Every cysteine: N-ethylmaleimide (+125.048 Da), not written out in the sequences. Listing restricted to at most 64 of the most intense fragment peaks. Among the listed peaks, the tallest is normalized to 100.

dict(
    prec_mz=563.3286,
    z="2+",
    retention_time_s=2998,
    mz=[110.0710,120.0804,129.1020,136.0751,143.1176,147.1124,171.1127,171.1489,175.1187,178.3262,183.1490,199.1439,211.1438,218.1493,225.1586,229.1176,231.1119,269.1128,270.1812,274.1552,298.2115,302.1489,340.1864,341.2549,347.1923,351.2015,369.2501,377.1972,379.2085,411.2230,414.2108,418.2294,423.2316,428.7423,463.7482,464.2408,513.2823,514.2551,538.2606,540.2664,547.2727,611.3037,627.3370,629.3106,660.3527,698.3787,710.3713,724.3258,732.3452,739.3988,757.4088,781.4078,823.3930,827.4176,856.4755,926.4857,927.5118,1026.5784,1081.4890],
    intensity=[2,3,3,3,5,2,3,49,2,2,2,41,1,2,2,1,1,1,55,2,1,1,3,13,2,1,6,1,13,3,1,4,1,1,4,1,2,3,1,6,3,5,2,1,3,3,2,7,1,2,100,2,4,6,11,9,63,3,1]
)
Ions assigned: {"y1-H2O": 129.1020, "int VA-CO": 143.1176, "y1": 147.1124, "int VA": 171.1127, "a2": 171.1489, "int PL-CO": 183.1490, "b2": 199.1439, "int PL": 211.1438, "y2": 218.1493, "b3": 270.1812, "int PLE": 340.1864, "a4": 341.2549, "y3": 347.1923, "b4": 369.2501, "y7++": 379.2085, "int PLEA": 411.2230, "y4": 418.2294, "y8++": 428.7423, "int PLEAE": 540.2664, "y5": 547.2727, "int PLEAEA": 611.3037, "y6": 660.3527, "y7-H2O": 739.3988, "y7": 757.4088, "y8": 856.4755, "y9": 927.5118, "y10": 1026.5784}
Ranking:
  VVAVPLEAEAK [almost certain, 99%]
Mods: none; Error: -1.3 ppm; Organism: Rhodotorula toruloides; Neutral mass: 1124.643 Da; Order taken from the database: none

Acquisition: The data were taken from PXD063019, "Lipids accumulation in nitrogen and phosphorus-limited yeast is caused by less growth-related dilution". The study covers Yarrowia lipolytica and Rhodotorula toruloides. Recorded for this sample: strain: IFO0880; material: cells; method: label-free data-dependent acquisition, Orbitrap Fusion Lumos. Proteolysis was carried out with trypsin. Fragmentation | HCD.